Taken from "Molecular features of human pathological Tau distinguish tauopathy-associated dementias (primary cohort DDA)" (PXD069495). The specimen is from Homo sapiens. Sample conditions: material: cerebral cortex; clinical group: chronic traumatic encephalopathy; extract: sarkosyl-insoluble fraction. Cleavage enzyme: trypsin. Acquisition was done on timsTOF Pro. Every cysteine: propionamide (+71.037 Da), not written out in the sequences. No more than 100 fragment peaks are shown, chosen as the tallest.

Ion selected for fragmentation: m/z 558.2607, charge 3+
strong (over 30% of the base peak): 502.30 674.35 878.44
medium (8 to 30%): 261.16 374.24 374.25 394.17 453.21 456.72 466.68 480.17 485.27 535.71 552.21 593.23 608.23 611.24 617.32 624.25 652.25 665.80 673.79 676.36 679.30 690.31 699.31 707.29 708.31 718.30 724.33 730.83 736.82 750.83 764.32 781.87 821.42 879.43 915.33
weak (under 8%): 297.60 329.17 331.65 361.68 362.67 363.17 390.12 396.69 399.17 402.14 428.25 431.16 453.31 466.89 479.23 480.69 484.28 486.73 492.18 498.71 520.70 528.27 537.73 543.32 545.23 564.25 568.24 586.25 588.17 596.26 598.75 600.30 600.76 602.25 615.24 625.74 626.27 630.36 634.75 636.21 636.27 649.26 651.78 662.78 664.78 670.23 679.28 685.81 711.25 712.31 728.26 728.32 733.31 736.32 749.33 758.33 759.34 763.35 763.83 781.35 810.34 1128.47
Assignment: LTIVDTVGFGDQINK plus an iron(III) ion in place of three protons (+52.911 Da), site not determined (highly likely, 90%)
Species: Homo sapiens
Marked peaks:
261.16,y2
329.17,y6-NH3²⁺
374.24,y3
485.27,y4-NH3
502.30,y4
600.30,y5-NH3
615.24,y11-NH3²⁺
617.32,y5
664.78,y12-NH3²⁺
674.35,y6
821.42,y7
878.44,y8